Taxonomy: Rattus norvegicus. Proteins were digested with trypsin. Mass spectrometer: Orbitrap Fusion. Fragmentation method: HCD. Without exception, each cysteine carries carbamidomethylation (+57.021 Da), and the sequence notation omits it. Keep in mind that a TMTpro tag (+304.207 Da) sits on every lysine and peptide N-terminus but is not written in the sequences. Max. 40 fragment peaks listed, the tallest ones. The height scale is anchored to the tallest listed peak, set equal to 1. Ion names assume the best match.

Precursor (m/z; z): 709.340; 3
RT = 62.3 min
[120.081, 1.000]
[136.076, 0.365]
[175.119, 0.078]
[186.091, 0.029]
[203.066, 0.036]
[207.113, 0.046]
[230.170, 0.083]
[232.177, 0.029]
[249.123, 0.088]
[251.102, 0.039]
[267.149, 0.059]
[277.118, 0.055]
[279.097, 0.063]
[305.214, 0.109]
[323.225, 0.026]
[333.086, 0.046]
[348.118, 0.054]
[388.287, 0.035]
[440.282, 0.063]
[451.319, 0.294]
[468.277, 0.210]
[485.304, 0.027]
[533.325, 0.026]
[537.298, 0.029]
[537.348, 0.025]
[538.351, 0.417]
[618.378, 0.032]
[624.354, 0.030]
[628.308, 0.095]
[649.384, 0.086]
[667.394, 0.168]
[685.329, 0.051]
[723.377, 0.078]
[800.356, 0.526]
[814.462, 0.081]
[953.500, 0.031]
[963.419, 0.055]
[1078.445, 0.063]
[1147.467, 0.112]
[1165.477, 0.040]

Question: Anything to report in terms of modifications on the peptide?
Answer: No modifications to list.

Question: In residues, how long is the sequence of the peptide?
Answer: 12 amino acid residues.

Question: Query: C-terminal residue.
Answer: Residue: lysine (K).

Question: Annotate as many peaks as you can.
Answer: {"451.319": "y1", "538.351": "y2", "667.394": "y3", "814.462": "y4", "468.277": "b1", "628.308": "b2", "685.329": "b3", "800.356": "b4", "963.419": "b5", "1078.445": "b6", "1165.477": "b7", "649.384": "y3-H2O", "1147.467": "b7-H2O", "440.282": "a1", "203.066": "int(DS)", "249.123": "int(FE-CO)", "251.102": "int(DY-CO)", "277.118": "int(FE)", "279.097": "int(DY)", "333.086": "int(CGD)", "120.081": "immonium F", "136.076": "immonium Y", "305.214": "cleaved tag"}

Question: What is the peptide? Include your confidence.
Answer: YCGDYDSFFESK
Estimated confidence: firm, 99%
Runners-up: none close

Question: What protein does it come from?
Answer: SH3 domain binding glutamate-rich protein like 2 (Sh3bgrl2, A0ABK0LV52), residues 75 to 86.

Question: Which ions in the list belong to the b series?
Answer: b1, b2, b3, b4, b5, b6 and b7.